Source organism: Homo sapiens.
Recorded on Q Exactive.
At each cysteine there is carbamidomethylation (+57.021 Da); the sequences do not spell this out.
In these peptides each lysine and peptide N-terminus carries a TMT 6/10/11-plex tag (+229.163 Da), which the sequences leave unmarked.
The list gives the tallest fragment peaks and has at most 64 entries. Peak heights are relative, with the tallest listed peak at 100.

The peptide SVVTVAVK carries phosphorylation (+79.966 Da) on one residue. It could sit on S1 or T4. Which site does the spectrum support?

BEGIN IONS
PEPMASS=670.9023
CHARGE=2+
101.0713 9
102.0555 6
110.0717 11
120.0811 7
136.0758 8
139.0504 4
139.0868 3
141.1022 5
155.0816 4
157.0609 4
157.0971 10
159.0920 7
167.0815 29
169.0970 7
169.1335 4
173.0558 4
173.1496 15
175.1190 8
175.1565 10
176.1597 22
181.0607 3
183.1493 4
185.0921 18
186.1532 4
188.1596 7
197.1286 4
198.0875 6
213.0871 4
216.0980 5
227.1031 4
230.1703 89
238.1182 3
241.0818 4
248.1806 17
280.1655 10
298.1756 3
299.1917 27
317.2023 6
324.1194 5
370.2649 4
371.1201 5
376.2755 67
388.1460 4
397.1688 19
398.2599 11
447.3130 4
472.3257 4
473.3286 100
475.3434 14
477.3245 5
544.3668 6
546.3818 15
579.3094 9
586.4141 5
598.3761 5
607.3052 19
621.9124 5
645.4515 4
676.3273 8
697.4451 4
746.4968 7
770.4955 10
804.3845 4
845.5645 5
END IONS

The modification resides on S1; written in full, S[Phospho]VVTVAVK. b1 at 397.1688, y5 at 746.4968 and y6 at 845.5645 will fit S1 but will not fit T4.

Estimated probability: 0.99
Annotated peaks: 230.1703 -> cleaved tag; 376.2755 -> y1; 397.1688 -> b1; 546.3818 -> y3; 475.3434 -> y2; 398.2599 -> b2-H3PO4; 746.4968 -> y5; 598.3761 -> b4-H3PO4; 621.9124 -> precursor-H3PO4++; 845.5645 -> y6; 697.4451 -> b5-H3PO4; 645.4515 -> y4